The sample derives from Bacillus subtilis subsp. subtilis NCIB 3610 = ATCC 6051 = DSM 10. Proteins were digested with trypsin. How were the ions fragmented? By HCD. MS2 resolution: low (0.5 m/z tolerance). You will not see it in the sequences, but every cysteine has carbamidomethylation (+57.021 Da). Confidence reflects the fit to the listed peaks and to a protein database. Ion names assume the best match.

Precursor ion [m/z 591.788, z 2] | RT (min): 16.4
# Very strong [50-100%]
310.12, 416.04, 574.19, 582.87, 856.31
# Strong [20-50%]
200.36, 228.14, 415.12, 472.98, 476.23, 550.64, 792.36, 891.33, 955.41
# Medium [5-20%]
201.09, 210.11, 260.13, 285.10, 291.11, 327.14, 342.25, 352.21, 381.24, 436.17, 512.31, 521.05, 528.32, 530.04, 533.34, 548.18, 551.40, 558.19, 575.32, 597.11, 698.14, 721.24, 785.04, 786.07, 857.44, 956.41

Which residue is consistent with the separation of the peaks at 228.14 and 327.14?
It works out to 99.00, which fits valine (V) (residue mass 99.07).

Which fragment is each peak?
mz,ion
210.11,b2-H2O
228.14,b2
310.12,b3-NH3
327.14,b3
381.24,y3 or b4-NH3
582.87,parent-H2O^2
597.11,y5
698.14,y6
856.31,y8
857.44,y8 isotope
955.41,y9
956.41,y9 isotope

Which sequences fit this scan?
QVVASTSESM[+15.9949]K
Est. probability: 99%

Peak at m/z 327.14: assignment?
The peak at m/z 327.14 is assigned to b3, which represents the first 3 residues (QVV), charge 1+.